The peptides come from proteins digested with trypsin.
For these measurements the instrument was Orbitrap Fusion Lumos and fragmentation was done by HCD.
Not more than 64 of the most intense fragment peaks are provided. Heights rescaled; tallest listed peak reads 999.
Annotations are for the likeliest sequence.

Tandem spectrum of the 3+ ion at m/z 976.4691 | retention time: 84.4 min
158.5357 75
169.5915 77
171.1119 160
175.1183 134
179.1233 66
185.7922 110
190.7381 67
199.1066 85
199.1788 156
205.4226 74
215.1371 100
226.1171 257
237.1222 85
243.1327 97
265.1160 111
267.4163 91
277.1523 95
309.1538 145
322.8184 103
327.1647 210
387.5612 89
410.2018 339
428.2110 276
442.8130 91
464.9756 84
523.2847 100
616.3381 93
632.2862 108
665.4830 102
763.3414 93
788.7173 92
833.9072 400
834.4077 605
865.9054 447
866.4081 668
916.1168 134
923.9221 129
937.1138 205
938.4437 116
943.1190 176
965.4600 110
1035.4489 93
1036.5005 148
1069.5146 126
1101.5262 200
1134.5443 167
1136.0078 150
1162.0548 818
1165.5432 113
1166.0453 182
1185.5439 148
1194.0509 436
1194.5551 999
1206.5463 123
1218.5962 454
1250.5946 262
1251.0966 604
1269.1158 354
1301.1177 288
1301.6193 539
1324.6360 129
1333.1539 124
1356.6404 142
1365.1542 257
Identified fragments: {"y1 +R": 175.12, "y5": 616.34, "y9": 1134.54, "y13(2+)": 865.91, "y16(2+) +LLD": 1036.50, "y18(2+) +EE": 1165.54, "y19(2+) +G": 1194.05, "y20(2+) +I": 1250.59, "y21(2+) +T": 1301.12, "y22(2+) +Q": 1365.15, "b2 +TP": 199.11, "b3 +Q": 327.16, "b4 +T": 428.21, "y13-64(2+)": 833.91, "y19-64(2+)": 1162.05, "y19-17(2+)": 1185.54, "y20-64(2+)": 1218.60, "y21-64(2+)": 1269.12, "y22-64(2+)": 1333.15, "y22-17(2+)": 1356.64, "b3-18": 309.15, "b4-18": 410.20, "b5-18": 523.28, "a2": 171.11, "y13-64(2+) iso1": 834.41, "y13(2+) iso1": 866.41, "y18(2+) iso1": 1166.05, "y19(2+) iso1": 1194.56, "y20(2+) iso1": 1251.10, "y21(2+) iso1": 1301.62}
Candidates, best first:
#1 TPQTIGEELLDYRNYLEM[+15.9949]EVEVNR (prob. 0.90)
PTMs: oxidation on M18; Elemental formula: C126H199N33O45S; Theoretical neutral mass: 2926.4019 Da; Share of listed intensity explained: 71%; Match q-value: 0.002; Order not shown by the fragments: T1-P2, L9-D11, Y12-Y15, L16-E19, V20-N23